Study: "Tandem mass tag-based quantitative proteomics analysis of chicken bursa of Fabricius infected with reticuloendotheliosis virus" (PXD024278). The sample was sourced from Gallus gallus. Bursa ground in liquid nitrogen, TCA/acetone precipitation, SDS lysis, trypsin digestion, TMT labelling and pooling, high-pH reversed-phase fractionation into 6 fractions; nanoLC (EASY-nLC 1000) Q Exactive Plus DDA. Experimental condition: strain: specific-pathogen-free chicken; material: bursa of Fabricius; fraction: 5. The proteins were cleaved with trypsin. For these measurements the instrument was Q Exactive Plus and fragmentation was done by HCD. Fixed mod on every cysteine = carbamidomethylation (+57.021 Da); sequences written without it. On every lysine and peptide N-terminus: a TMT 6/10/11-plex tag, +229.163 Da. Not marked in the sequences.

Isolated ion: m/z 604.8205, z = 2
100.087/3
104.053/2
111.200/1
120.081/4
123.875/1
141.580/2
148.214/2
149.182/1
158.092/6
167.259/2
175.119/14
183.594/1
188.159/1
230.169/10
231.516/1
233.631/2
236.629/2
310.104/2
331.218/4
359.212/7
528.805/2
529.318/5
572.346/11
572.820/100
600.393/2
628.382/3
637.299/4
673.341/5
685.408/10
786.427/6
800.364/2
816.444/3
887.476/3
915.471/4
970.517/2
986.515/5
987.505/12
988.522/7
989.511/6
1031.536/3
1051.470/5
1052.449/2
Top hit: ELGVGMAM(+15.99)R
Conf.: high
Alternative assignments: none
Mods: oxidation on M8; Chemical formula: C47[13C]4H90N13[15N]O15S2; Monoisotopic mass: 1207.6256 Da; Bonds covered: 7 of 8; Protein match: Fatty acid binding protein 5 (FABP5, A0A1D5PPQ2); Organism: Gallus gallus; Neutral mass: 1207.626 Da
Peaks accounted for:
572.820 → prec-CH4SO^2
175.119 → y1
230.169 → tag ion
685.408 → b5
359.212 → b1
158.092 → y1-NH3
786.427 → y8-CH4SO
529.318 → b3
673.341 → y7-CH4SO
331.218 → a1
887.476 → b7
628.382 → b4
816.444 → b6
970.517 → b8-CH4SO
104.053 → imm(M)
600.393 → a4